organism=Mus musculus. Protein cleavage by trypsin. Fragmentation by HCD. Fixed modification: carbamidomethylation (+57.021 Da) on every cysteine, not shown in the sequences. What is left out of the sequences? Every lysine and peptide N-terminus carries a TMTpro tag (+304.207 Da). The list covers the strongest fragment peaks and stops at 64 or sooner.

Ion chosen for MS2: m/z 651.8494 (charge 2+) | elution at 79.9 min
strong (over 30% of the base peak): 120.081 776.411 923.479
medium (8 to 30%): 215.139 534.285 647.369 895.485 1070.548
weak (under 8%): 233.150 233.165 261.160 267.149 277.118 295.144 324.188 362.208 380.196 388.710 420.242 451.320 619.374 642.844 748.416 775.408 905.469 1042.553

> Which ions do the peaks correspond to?
* 233.150 = y2
* 420.242 = b1
* 534.285 = b2
* 647.369 = b3
* 776.411 = b4
* 923.479 = b5
* 1070.548 = b6
* 215.139 = y2-H2O
* 362.208 = y3-H2O
* 905.469 = b5-H2O
* 619.374 = a3
* 748.416 = a4
* 895.485 = a5
* 1042.553 = a6
* 642.844 = parent-H2O++
* 233.165 = internal FL-CO
* 261.160 = internal FL
* 267.149 = internal FF-CO
* 277.118 = internal EF
* 295.144 = internal FF
* 120.081 = imm. F

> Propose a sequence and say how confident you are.
DNLEFFLT
Confidence: near certain, 99%

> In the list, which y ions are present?
y2.

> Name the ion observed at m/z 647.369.
It is b3 at m/z 647.369: the first 3 residues (DNL), charge 1+.

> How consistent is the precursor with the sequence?
+1.1 ppm, based on a calculated m/z of 651.8487.

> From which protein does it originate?
Fatty acid synthase (Fasn, P19096), residues 791 to 798.